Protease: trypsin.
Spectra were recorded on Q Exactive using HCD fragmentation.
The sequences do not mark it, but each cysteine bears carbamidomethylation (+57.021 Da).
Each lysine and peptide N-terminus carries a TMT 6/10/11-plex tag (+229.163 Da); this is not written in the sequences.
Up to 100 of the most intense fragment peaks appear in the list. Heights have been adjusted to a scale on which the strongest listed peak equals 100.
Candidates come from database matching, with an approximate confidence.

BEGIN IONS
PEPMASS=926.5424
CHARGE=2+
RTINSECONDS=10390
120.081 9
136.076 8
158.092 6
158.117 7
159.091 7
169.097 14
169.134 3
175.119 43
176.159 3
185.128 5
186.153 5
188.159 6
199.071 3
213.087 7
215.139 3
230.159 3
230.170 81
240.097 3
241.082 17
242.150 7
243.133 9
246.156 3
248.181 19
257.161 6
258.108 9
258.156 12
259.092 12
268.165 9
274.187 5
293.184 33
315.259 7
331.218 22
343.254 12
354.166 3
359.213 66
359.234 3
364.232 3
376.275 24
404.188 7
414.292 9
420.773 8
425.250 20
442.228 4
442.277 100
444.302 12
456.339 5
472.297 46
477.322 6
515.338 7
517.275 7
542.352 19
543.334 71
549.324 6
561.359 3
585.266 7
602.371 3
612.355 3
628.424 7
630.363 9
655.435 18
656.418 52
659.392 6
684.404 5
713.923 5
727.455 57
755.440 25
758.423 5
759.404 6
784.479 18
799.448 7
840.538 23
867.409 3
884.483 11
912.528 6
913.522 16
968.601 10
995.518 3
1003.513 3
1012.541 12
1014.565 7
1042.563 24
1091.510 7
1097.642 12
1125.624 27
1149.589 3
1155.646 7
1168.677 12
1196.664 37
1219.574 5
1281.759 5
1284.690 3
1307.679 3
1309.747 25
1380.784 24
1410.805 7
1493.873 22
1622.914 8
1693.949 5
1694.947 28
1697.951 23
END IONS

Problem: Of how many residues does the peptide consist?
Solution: Number of residues: 15.

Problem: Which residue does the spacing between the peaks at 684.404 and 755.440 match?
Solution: Taking the difference yields 71.036, in agreement with alanine (A), residue mass 71.037.

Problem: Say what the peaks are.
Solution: 175.119 y1; 274.187 y2; 442.277 y4; 684.404 y6; 755.440 y7; 884.483 y8; 1012.541 y9; 1125.624 y10; 1196.664 y11; 1309.747 y12; 1380.784 y13; 1493.873 y14; 359.213 b1; 472.297 b2; 543.334 b3; 656.418 b4; 727.455 b5; 840.538 b6; 968.601 b7; 1097.642 b8; 1168.677 b9; 1281.759 b10; 1410.805 b11; 158.092 y1-17; 257.161 y2-17; 425.250 y4-17; 995.518 y9-17; 331.218 a1; 444.302 a2; 515.338 a3; 628.424 a4; 169.097 int. PA; 185.128 int. LA; 215.139 int. LE-28; 240.097 int. QE-18; 242.150 int. LQ; 243.133 int. LE; 258.108 int. QE; 268.165 int. PAV; 442.228 int. ALQE; 230.170 cleaved tag

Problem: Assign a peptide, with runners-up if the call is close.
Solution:
  ELALALQEALEPAVR (99%)

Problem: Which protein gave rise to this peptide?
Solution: Exosome complex component MTR3 (EXOSC6, Q5RKV6), residues 121 to 135.

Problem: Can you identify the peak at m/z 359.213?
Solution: It is b1 at m/z 359.213: the first residue (E), charge 1+.

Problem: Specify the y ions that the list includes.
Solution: y1, y2, y4, y6, y7, y8, y9, y10, y11, y12, y13 and y14.